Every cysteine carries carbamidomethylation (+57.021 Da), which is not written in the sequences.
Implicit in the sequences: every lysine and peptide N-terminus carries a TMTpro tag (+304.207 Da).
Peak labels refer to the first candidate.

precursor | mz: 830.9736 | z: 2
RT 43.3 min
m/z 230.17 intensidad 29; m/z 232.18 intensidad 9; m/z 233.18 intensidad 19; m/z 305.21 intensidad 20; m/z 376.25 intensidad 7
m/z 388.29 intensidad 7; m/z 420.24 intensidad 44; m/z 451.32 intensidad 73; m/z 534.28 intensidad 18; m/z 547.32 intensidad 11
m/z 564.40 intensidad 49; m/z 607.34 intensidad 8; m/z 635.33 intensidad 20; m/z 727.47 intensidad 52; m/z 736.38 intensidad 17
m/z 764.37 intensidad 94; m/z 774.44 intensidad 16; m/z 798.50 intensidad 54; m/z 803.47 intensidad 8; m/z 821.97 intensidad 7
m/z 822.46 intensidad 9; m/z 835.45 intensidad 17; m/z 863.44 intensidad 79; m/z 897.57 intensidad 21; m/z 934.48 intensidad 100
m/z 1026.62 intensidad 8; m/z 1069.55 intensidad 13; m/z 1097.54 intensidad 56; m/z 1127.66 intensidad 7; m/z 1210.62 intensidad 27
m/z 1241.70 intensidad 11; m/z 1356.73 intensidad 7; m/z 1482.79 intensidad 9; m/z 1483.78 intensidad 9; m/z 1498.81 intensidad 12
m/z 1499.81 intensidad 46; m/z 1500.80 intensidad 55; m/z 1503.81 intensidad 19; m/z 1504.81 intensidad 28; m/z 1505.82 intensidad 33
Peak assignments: [(451.32, "y1"), (564.40, "y2"), (727.47, "y3"), (798.50, "y4"), (897.57, "y5"), (1026.62, "y6"), (1127.66, "y7"), (1241.70, "y8"), (420.24, "b1"), (534.28, "b2"), (635.33, "b3"), (764.37, "b4"), (863.44, "b5"), (934.48, "b6"), (1097.54, "b7"), (1210.62, "b8"), (607.34, "a3"), (736.38, "a4"), (835.45, "a5"), (1069.55, "a7"), (821.97, "precursor-18(2+)"), (822.46, "precursor-17(2+)"), (305.21, "whole tag")]
Best hit: DNTEVAYLK (firm)
Formula: C62[13C]14H123N13[15N]4O23
Calculated mass: 1659.9329 Da
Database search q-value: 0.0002
Protein: Insulin-degrading enzyme (IDE, P14735)
Residues: 921-929
Taxon: Homo sapiens
Observed mass: 1659.933 Da
Order not shown by the fragments: none

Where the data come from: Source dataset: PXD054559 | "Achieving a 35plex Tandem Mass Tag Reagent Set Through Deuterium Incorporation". Derived from Homo sapiens. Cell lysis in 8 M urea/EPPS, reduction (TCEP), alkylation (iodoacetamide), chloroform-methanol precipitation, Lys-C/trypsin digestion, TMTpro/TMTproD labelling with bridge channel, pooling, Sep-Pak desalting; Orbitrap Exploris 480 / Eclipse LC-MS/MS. Recorded for this sample: material: cells. The sample was digested using trypsin. Which fragmentation method? HCD.